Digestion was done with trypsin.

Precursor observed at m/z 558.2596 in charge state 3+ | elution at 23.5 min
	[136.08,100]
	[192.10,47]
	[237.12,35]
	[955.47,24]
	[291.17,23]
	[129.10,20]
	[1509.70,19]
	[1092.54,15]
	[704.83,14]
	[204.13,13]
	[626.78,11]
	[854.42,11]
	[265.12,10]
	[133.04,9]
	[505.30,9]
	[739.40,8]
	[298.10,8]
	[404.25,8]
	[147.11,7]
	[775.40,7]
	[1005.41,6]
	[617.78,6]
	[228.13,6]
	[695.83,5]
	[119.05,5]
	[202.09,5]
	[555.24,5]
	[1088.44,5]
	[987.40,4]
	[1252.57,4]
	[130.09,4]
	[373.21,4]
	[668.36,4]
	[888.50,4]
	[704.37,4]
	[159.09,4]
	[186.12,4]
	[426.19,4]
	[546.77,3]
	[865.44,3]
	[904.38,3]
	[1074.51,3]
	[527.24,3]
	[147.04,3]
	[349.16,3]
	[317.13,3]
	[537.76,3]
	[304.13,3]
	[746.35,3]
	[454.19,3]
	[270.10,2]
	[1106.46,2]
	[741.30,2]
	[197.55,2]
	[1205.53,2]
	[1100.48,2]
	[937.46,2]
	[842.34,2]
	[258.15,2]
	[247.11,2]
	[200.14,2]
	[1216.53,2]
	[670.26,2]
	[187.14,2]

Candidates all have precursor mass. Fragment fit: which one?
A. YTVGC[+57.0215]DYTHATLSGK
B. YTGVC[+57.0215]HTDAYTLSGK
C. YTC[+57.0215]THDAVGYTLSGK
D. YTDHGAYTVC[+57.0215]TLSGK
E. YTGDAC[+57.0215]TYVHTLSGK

Option B, YTGVC[+57.0215]HTDAYTLSGK. Matches among the b and y ions: 12 for A, 17 for B, 10 for C, 9 for D and 8 for E.

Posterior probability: 99%
Annotated peaks: {"147.11": "y1", "204.13": "y2", "291.17": "y3", "404.25": "y4", "505.30": "y5", "668.36": "y6", "739.40": "y7", "854.42": "y8", "955.47": "y9", "1092.54": "y10", "546.77": "y10++", "1252.57": "y11", "626.78": "y11++", "704.83": "y13++", "1509.70": "y14", "265.12": "b2", "1005.41": "b9", "129.10": "y1-H2O", "130.09": "y1-NH3", "186.12": "y2-H2O", "937.46": "y9-H2O", "537.76": "y10-H2O++", "617.78": "y11-H2O++", "695.83": "y13-H2O++", "746.35": "y14-H2O++", "247.11": "b2-H2O", "304.13": "b3-H2O", "987.40": "b9-H2O", "237.12": "a2", "258.15": "internal TGV", "270.10": "internal C[+57.0215]H-CO", "298.10": "internal C[+57.0215]H", "317.13": "internal GVC[+57.0215]", "454.19": "internal GVC[+57.0215]H", "133.04": "C(cam) immonium", "136.08": "Y immonium"}